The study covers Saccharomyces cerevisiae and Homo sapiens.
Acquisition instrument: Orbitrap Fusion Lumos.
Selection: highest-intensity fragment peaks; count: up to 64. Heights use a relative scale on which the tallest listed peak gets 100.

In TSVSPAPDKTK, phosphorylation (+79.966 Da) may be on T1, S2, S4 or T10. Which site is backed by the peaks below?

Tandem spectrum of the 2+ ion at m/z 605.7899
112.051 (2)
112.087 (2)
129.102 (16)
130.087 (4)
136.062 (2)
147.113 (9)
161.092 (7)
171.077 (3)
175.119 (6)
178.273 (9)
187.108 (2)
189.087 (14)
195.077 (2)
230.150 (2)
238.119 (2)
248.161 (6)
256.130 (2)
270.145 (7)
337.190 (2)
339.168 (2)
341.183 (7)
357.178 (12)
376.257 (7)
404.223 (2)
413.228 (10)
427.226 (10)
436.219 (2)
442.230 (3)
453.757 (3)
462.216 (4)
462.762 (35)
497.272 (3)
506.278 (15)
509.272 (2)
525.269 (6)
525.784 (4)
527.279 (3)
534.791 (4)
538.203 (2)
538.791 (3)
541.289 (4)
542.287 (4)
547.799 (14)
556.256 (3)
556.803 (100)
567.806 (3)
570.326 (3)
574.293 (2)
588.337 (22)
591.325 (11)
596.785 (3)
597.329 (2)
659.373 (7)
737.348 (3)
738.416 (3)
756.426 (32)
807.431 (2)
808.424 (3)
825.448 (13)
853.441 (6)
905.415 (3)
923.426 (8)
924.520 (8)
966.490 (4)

b(2) at 189.087, y(8)^2+ at 462.216 and y(8) at 923.426 will fit S4 but will not fit S2. For b(2) at 189.087, y(8)^2+ at 462.216 and y(8) at 923.426, S4 gives a match and placement on T1 gives none. The ion evidence from y(3) at 376.257, y(5) at 588.337 and y(7) at 756.426 matches a modified S4 and not a modification on T10. The modification lies on S4, hence TSVS(+79.97)PAPDKTK.

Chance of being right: 99%
Ion assignments: 129.10 is y(1)-18, 130.09 is y(1)-17, 147.11 is y(1), 161.09 is a(2), 171.08 is b(2)-18, 187.11 is int(SV), 189.09 is b(2), 230.15 is y(2)-18, 248.16 is y(2), 270.15 is b(3)-18, 341.18 is int(PDK), 357.18 is b(4)-98, 376.26 is y(3), 413.23 is y(8)-98^2+, 442.23 is int(PDKT), 462.22 is y(8)^2+, 462.76 is y(9)-98^2+, 506.28 is y(10)-98^2+, 509.27 is int(PAPDK), 525.27 is b(6)-98, 556.80 is prec-98^2+, 570.33 is y(5)-18, 588.34 is y(5), 596.79 is prec-18^2+, 659.37 is y(6), 737.35 is b(8)-98, 738.42 is y(7)-18, 756.43 is y(7), 825.45 is y(8)-98, 905.42 is y(8)-18, 923.43 is y(8), 924.52 is y(9)-98, 966.49 is b(10)-98